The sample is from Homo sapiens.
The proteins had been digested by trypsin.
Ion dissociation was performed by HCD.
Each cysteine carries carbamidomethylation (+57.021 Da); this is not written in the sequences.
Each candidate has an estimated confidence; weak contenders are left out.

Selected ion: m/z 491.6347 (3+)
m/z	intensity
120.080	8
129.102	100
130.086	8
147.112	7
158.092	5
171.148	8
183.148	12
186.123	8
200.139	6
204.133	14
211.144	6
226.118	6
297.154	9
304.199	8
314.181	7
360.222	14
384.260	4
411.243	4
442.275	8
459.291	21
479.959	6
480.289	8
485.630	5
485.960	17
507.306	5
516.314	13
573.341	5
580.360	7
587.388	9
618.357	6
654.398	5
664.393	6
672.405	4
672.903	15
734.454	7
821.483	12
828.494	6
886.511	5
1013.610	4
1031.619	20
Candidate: KNAKPLSFKVGVGK
Conf.: 0.99
Error: -3.5 ppm
Matched intensity: 88%
Bond coverage: 10 of 13
What each peak is:
- 120.08: immonium F
- 129.10: y1-H2O
- 130.09: y1-NH3
- 147.11: y1
- 183.15: int PL-CO
- 186.12: y2-H2O
- 200.14: int AK
- 204.13: y2
- 211.14: int PL
- 226.12: b2-NH3
- 297.15: b3-NH3
- 314.18: b3
- 360.22: y4
- 384.26: int KVGV
- 411.24: y8²⁺
- 442.28: b4
- 459.29: y5
- 485.63: p-H2O³⁺
- 485.96: p-NH3³⁺
- 507.31: y10-H2O²⁺
- 516.31: y10²⁺
- 573.34: int PLSFK
- 580.36: y11²⁺
- 587.39: y6
- 664.39: y13-NH3²⁺
- 672.41: int PLSFKV
- 672.90: y13²⁺
- 734.45: y7
- 821.48: y8
- 886.51: b8
- 1013.61: y10-H2O
- 1031.62: y10